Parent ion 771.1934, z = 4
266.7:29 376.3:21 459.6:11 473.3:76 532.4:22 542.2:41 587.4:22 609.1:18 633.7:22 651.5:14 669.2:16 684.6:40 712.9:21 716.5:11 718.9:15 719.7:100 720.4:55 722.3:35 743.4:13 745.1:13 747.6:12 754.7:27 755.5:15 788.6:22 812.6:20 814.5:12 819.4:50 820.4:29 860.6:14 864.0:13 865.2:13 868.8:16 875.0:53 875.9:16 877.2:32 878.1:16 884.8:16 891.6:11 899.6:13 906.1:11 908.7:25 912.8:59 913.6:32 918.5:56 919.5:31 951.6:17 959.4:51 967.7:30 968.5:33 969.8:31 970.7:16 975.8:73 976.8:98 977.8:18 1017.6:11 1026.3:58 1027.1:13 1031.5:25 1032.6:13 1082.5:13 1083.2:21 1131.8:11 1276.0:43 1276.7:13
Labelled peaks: 532.4 = y2; 266.7 = y2^2; 812.6 = y9^2; 877.2 = y10^2; 912.8 = y11^2; 976.8 = y12^2; 651.5 = y12^3; 1026.3 = y13^2; 684.6 = y13^3; 1082.5 = y14^2; 722.3 = y14^3; 720.4 = b4; 819.4 = b5; 918.5 = b6; 1031.5 = b7; 1276.0 = b18^2; 743.4 = y4-H2O; 891.6 = y5-NH3; 587.4 = b3-H2O; 899.6 = b12-H2O^2; 908.7 = b12^2 or y5; 820.4 = b5 isotope; 919.5 = b6 isotope; 1032.6 = b7 isotope
Match: (tmt)-DLFDVVIVQAEK(tmt)PNFFNDK(tmt)R - secure, 99%
PTMs: a TMT 6/10/11-plex tag on the N-terminus, a TMT 6/10/11-plex tag on K12 and a TMT 6/10/11-plex tag on K19 | Monoisotopic mass: 3080.7267 Da | Precursor mass error: +5.8 ppm | Matched intensity: 45% | Cleavages seen: 9 of 19 | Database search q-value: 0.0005 | Observed mass: 3080.744 Da | Residues the ladder does not order: D1-D4, K12-D18, K19-R20

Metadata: The sample analysed here came from Mus musculus. Proteins were cut into peptides with trypsin. Fragmentation by CID; spectra measured on LTQ Orbitrap Velos. Fragment masses are of low resolution, good to about 0.5 m/z.